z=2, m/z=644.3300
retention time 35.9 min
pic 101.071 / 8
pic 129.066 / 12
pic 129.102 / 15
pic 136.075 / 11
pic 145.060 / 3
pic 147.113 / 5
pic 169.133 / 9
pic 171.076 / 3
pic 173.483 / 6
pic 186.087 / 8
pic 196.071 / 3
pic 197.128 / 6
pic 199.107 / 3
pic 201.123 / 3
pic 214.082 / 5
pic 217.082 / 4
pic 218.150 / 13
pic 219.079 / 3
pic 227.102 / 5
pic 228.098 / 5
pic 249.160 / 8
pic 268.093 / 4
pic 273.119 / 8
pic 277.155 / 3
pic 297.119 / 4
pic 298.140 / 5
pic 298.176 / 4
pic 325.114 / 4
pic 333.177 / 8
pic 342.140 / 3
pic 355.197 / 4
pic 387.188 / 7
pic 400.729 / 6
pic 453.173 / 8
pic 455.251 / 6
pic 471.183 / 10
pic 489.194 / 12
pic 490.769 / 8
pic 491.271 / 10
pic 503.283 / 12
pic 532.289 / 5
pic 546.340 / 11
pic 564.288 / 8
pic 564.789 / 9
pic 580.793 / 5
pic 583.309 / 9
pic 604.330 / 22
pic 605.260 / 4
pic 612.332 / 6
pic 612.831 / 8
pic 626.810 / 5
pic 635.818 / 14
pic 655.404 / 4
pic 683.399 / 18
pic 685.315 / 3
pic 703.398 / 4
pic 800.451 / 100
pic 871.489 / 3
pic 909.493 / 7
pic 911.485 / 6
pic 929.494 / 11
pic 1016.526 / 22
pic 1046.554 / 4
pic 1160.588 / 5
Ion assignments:
- 136.075: Y immonium
- 249.160: a2
- 277.155: b2
- 455.251: b7^2+
- 490.769: b8^2+
- 491.271: b8^2+ isotope
- 546.340: b4
- 564.288: b9^2+
- 564.789: b9^2+ isotope
- 605.260: y6
- 612.332: precursor-CH4SO^2+
- 612.831: precursor-CH4SO^2+ isotope
- 635.818: precursor-NH3^2+
- 655.404: a5
- 683.399: b5
- 909.493: b7
First choice: YLLRHPEAM(ox)AA
Posterior probability: 0.99
Molecular formula: C57H90N16O16S; From protein: Cytochrome P450 7B1 (CYP7B1, O75881); Species: Homo sapiens; Precursor neutral mass: 1286.645 Da; Residues the ladder does not order: Y1-L2, L3-R4, P6-E7

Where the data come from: Species: Homo sapiens. Sample conditions: run type: fraction series; strain: SK-N-MC expressing HLA-A*02:01; material: cells; health: Ewing sarcoma; treatment: interferon gamma; dose: 100 IU/mL; time: 24 h; extract: HLA class I peptides (bb7.2 immunoprecipitation); fraction: 7. The analysis was done without digesting the sample with a protease. MS/MS on Orbitrap Fusion, fragmentation by HCD.